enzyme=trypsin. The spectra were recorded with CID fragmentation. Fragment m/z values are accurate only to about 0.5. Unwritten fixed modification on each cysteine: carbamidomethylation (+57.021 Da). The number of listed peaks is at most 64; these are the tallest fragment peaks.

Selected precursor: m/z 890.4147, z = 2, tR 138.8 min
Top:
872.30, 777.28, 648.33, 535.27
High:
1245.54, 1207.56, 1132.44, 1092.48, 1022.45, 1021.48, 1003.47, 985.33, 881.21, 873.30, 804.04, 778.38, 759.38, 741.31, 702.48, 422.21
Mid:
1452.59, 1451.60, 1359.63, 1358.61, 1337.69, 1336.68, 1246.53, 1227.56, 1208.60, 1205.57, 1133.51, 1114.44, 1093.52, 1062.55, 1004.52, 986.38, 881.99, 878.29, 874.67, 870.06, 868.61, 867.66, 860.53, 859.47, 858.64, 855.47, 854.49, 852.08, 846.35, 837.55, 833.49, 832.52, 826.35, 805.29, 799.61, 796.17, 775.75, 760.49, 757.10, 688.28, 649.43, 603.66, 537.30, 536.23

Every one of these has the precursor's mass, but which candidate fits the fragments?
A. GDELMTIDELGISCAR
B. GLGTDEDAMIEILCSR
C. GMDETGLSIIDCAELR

Select B (GLGTDEDAMIEILCSR).

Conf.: very likely
Marked peaks:
y_3+ +CSR	422.21
y_4+ +L	535.27
y_5+ +I	648.33
y_6+ +E	777.28
y_8+ +MI	1021.48
y_9+ +A	1092.48
y_10+ +D	1207.56
y_11+ +E	1336.68
y_12+ +D	1451.60
b_7+	688.28
b_11+	1132.44
b_12+ +I	1245.54
b_13+ +L	1358.61
b_8-H2O+	741.31
b_9-H2O+	872.30
b_10-H2O+	985.33
b_11-H2O+	1114.44
b_12-H2O+	1227.56
b_8+ or y_6-H2O+	759.38
b_10+ or y_8-H2O+	1003.47
precursor-H2O++	881.21
y_4+ isotope	536.23
y_5+ isotope	649.43
y_6+ isotope	778.38
b_9-H2O+ isotope	873.30
b_10-H2O+ isotope	986.38
y_8+ isotope	1022.45
y_9+ isotope	1093.52
b_11+ isotope	1133.51
y_10+ isotope	1208.60
b_12+ isotope	1246.53
y_11+ isotope	1337.69
b_13+ isotope	1359.63
y_12+ isotope	1452.59